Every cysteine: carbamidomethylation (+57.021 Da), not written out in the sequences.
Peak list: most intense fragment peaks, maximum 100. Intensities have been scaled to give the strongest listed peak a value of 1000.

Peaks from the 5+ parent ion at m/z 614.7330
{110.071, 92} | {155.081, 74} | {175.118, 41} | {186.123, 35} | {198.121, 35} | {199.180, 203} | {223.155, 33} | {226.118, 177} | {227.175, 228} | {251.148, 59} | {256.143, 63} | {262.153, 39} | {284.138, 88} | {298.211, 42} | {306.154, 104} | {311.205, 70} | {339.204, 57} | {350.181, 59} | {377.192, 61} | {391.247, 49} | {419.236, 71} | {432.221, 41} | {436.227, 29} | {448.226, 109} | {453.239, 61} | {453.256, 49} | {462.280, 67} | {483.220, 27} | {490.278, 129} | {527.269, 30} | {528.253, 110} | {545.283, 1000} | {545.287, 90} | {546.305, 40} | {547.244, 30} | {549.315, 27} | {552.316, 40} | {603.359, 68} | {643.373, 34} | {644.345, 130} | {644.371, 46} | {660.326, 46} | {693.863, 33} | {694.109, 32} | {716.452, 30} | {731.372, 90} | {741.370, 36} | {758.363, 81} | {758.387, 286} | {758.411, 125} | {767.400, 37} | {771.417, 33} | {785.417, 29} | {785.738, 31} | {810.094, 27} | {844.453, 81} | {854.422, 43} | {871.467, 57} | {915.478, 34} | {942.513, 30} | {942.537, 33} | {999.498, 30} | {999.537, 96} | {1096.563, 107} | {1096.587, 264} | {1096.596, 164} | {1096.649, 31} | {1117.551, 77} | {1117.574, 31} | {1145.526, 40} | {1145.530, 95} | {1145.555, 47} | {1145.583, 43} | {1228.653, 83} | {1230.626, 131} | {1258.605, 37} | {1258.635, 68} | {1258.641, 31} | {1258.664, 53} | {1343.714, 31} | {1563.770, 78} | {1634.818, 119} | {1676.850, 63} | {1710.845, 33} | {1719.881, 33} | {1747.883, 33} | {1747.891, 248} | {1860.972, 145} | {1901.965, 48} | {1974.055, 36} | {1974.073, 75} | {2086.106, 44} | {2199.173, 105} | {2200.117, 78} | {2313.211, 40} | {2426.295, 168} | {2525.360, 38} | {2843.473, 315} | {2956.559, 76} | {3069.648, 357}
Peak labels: 110.071: immonium H, 155.081: int. PG, 175.118: y1, 198.121: int. PQ-CO, 199.180: a2, 223.155: int. HL-CO, 226.118: int. PQ, 227.175: b2, 251.148: int. HL, 256.143: int. PW-CO, 262.153: y2, 284.138: int. PW, 298.211: b3, 306.154: int. PAH, 339.204: int. LPQ, 377.192: int. APAH, 419.236: int. PAHL, 448.226: y3, 453.239: int. PGAIN, 462.280: b9-H2O++, 483.220: int. PQEQ, 527.269: y4-H2O, 528.253: y4-NH3, 545.283: y4, 552.316: int. PGAINV, 603.359: b6, 644.345: y5, 693.863: y13-NH3++, 716.452: b7, 741.370: y6-NH3, 758.387: y6, 771.417: b22+++, 785.417: b14++, 871.467: y7, 942.513: y8, 999.537: y9, 1096.587: y10, 1860.972: b17, 1974.073: b18, 2199.173: b21, 2426.295: b23, 2525.360: b24, 2843.473: y26, 2956.559: y27, 3069.648: p
Top candidate: ILAPAHLPQEQSQRPGHIPGAINVPWSR
Assignment confidence: 99%
Close rivals: n/a
Modifications: none; Elemental formula: C138H217N43O37; Calculated mass: 3068.6421 Da; Precursor mass error: -4.4 ppm; Share of listed intensity explained: 61%; Bond coverage: 17 of 27

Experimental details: The sample: organism: Mycobacterium bovis BCG; medium: Sauton medium; extract: SDS-PAGE gel band, in-gel trypsin digest. The protein sample was treated with trypsin for digestion. Tandem mass spectra were obtained on TripleTOF 5600.